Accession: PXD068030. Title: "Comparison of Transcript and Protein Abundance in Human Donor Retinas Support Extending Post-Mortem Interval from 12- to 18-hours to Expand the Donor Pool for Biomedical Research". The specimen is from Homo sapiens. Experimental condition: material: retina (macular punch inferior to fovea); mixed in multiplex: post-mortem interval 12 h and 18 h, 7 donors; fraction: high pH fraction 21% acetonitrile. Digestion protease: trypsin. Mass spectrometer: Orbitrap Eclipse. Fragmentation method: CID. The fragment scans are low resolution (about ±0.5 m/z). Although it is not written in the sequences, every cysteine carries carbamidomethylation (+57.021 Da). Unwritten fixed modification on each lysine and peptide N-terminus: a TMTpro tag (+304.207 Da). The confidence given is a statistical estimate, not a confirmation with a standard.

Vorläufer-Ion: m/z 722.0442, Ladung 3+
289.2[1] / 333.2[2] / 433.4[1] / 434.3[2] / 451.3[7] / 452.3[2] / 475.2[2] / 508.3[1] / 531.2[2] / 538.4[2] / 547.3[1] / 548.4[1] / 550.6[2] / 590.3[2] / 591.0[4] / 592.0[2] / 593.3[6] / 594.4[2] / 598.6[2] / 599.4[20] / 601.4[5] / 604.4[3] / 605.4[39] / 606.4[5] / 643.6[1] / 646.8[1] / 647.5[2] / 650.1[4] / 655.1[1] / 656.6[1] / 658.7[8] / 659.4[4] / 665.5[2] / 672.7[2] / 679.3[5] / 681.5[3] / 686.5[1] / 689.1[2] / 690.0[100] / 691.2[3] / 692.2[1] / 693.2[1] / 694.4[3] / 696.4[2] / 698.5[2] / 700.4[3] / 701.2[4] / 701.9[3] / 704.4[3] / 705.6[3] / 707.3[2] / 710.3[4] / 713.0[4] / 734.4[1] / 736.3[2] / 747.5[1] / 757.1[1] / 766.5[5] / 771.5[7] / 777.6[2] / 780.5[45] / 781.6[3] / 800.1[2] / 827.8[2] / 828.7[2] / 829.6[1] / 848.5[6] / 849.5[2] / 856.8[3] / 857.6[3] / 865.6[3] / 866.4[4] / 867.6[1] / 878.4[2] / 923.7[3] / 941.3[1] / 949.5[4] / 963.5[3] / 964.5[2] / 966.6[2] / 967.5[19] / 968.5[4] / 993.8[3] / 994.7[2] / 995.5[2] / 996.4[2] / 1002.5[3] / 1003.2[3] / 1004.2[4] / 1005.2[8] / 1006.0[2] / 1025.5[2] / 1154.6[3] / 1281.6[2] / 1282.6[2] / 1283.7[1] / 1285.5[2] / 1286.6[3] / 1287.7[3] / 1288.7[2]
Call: ELGDFTPHDNEPGK
How sure: confident, 99%
Modified residues: only the fixed ones; Chemical formula: C83[13C]14H148N20[15N]4O31; Calculated mass: 2163.1093 Da; Mass error: +0.7 ppm; From protein: PAX3- and PAX7-binding protein 1 (PAXBP1, Q9Y5B6); Location: 237-250; Species: Homo sapiens; Observed mass: 2163.111 Da
Identified fragments: b11²⁺ 780.5; y3 605.4; y8²⁺ 599.4; b6 967.5; b9²⁺ 658.7; y1 451.3; y3 iso1 606.4; b8²⁺ 601.4; b6 iso1 968.5; b5 866.4; y6 963.5; b3 604.4; y6 iso1 964.5; y1 iso1 452.3; b5 iso1 867.6